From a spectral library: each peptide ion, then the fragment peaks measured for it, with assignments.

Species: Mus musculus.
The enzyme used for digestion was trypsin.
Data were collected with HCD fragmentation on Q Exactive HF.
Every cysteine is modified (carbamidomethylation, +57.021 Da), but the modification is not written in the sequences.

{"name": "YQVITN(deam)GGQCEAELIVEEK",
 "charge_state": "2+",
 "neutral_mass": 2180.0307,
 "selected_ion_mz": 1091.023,
 "mz": [1889.9337, 1790.8569, 1773.8153, 1682.7529, 1677.7640, 1659.7441, 1658.7448, 1576.7155, 1559.6941, 1461.6932, 1458.6295, 1457.6445, 1404.6644, 1347.6425, 1329.6062, 1328.5845, 1310.5930, 1309.5997, 1273.5752, 1219.5925, 1199.5754, 1199.0841, 1190.0692, 1174.5067, 1156.4958, 1128.5188, 1073.4626, 1061.4247, 1059.5409, 1043.4150, 1019.8331, 1019.4996, 1019.1634, 1000.4827, 999.4722, 960.3743, 930.5110, 929.4579, 928.4376, 895.4108, 859.4785, 847.2822, 839.3862, 730.4356, 617.3513, 600.2943, 599.2817, 587.3156, 504.2698, 492.2466, 476.2870, 405.1989, 391.1975, 387.1882, 374.1739, 303.9633, 292.1291, 276.1551, 275.1026, 258.1440, 240.1349, 213.1598, 185.1650, 181.0972],
 "intensity": [6, 19, 3, 4, 46, 7, 3, 32, 3, 16, 4, 7, 12, 3, 3, 5, 3, 3, 4, 12, 33, 20, 6, 8, 3, 5, 4, 6, 4, 4, 6, 16, 6, 7, 5, 5, 8, 4, 5, 4, 8, 3, 9, 11, 14, 3, 5, 3, 26, 3, 4, 10, 64, 13, 4, 4, 100, 8, 10, 7, 5, 4, 4, 16],
 "assignment": ["y17", "y16", "y16-NH3", "", "b15", "", "", "y14", "y14-NH3", "y13", "", "", "y12", "y11", "", "", "", "", "", "y10", "", "", "", "", "", "", "", "", "", "", "", "", "", "y18-H2O++", "", "", "y8", "", "", "", "y7", "", "y15++", "y6", "y5", "", "", "b5-H2O", "y4", "", "", "y3", "b3", "y3-H2O", "b3-NH3", "", "b2", "y2", "b2-NH3", "y2-H2O", "", "internal VI", "internal VI-CO", ""]}
How sure: high

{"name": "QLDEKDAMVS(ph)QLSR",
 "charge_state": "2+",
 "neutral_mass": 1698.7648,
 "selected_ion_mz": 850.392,
 "mz": [1456.6610, 1361.6495, 1360.6639, 1342.6289, 1245.6198, 1187.5909, 1117.5818, 1116.5934, 1086.4792, 1084.5341, 1003.5499, 988.4893, 988.0174, 987.5019, 971.4523, 925.4418, 924.9332, 888.5178, 876.4412, 875.4484, 873.4610, 865.9623, 841.8843, 802.4175, 801.4005, 800.3877, 792.8918, 792.3959, 784.3721, 783.8855, 783.3696, 712.3176, 694.3076, 680.8296, 671.3865, 670.2968, 623.3157, 596.3011, 572.3176, 558.7966, 503.2969, 468.2121, 375.2363, 340.1500, 339.1674, 328.1863, 262.1517, 246.1822, 243.1089, 242.1505, 240.1346, 231.1166, 229.1185, 226.0825, 214.1550, 212.8165, 203.1221, 197.1289, 175.1192, 147.1128, 136.0759, 132.0769, 130.0864, 129.1025],
 "intensity": [5, 9, 11, 5, 9, 5, 7, 11, 5, 5, 5, 47, 8, 5, 5, 6, 4, 9, 9, 14, 31, 8, 9, 29, 39, 5, 100, 48, 12, 10, 7, 14, 7, 6, 21, 4, 9, 5, 8, 4, 6, 6, 5, 7, 8, 6, 6, 7, 7, 5, 10, 11, 7, 6, 12, 5, 14, 4, 8, 13, 9, 4, 6, 39],
 "assignment": ["", "", "y12-H3PO4", "", "y11-H3PO4", "", "", "y10-H3PO4", "y9", "", "", "y9-H3PO4", "", "", "y8", "", "", "", "", "", "y8-H3PO4", "", "precursor-NH3++", "y7-H3PO4", "precursor-H3PO4++", "b7", "", "", "", "", "b7-NH3", "b6-NH3", "", "y12-H3PO4++", "y6-H3PO4", "y5", "y11-H3PO4++", "b5-H2O", "y5-H3PO4", "y10-H3PO4++", "y4", "b4-H2O", "y3", "b3-NH3", "b3-H2O", "", "y2", "", "", "b2", "", "internal MV", "internal LD", "", "a2", "", "internal MV-CO", "", "y1", "", "", "", "", ""]}
How sure: high